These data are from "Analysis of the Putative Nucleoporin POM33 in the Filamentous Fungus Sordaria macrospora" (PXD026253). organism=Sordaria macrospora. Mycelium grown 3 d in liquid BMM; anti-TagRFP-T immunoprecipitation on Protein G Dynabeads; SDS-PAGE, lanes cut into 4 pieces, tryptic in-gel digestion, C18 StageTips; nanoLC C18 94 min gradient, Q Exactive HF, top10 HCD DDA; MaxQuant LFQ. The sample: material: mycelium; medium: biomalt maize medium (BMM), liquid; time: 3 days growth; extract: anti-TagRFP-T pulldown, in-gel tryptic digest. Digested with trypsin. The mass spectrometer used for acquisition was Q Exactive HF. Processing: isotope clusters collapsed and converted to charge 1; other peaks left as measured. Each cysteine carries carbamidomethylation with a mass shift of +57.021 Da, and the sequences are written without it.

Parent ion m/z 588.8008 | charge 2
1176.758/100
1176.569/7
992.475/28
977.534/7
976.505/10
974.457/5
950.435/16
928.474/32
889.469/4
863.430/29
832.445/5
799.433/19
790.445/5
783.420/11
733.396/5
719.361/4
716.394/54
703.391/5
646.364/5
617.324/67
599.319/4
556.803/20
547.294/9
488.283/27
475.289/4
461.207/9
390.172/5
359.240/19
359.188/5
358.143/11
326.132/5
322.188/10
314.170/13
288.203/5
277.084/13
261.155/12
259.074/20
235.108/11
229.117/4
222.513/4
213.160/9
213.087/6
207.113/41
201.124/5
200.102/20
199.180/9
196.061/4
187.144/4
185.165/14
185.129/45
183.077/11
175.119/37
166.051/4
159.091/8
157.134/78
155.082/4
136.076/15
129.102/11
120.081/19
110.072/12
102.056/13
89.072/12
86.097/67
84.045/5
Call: ALEM(+15.99)VEEALR, 99%
Modified residues: oxidation on M4
Theoretical neutral mass: 1175.5856 Da
Mass error: +1.2 ppm
From protein: amidase (SMACR_01628, A0A8S8ZWM5)
Position in protein: 323-332
Stretches of unproven order: A1-L2
Labelled peaks:
* 84.045 = Imm-E-H2O
* 86.097 = Imm-L/I
* 102.056 = Imm-E
* 157.134 = a2
* 175.119 = y1
* 185.129 = b2
* 201.124 = int VE-CO
* 229.117 = int VE
* 259.074 = int EM(+15.99)-H2O
* 277.084 = int EM(+15.99)
* 288.203 = y2
* 314.170 = b3
* 359.240 = y3
* 390.172 = int LEM(+15.99)
* 461.207 = b4
* 488.283 = y4
* 556.803 = parent-CH4SO²⁺
* 599.319 = y5-H2O
* 617.324 = y5
* 716.394 = y6
* 799.433 = y7-CH4SO
* 863.430 = y7
* 928.474 = y8-CH4SO
* 974.457 = y8-H2O
* 992.475 = y8